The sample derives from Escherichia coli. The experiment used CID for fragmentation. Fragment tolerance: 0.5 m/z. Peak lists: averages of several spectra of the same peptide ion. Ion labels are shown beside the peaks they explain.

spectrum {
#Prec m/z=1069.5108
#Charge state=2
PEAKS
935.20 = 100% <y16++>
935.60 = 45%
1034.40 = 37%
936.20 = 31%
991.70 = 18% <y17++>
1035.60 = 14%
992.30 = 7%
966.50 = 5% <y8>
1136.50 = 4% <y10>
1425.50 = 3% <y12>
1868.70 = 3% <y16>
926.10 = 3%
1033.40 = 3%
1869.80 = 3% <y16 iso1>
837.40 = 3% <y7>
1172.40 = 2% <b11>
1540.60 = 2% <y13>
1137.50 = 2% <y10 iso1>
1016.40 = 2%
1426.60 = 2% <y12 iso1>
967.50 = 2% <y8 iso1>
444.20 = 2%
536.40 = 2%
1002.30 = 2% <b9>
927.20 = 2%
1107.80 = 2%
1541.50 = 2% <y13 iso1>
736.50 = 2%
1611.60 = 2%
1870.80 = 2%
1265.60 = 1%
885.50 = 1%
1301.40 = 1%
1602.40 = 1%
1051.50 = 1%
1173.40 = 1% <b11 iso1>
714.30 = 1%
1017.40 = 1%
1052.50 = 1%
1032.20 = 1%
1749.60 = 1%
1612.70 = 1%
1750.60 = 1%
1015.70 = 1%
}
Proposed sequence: GVLPC[+57.0215]ADC[+57.0215]EGIETSLFLEK (0.99)
Theoretical neutral mass: 2137.0071 Da | Protein match: Lipoprotein NlpE (nlpE, P40710) | Location: 47-65